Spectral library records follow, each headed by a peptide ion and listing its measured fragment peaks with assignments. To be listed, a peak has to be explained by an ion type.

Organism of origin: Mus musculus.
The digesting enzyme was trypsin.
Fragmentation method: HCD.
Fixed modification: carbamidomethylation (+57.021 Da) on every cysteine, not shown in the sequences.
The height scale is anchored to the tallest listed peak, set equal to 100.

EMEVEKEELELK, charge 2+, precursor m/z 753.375
102.055	36	a1
104.053	7	imm M
129.102	100	y1-H2O
130.087	47	y1-NH3
147.113	47	y1
233.096	51	a2
243.079	27	b2-H2O
243.134	9	internal-EL
260.197	41	y2
261.090	34	b2
358.160	6	internal-EVE
371.227	7	y3-H2O
372.122	12	b3-H2O
390.132	12	b3
502.322	10	y4
631.367	7	y5
760.407	11	y6
1017.543	10	y8
Probability: 99%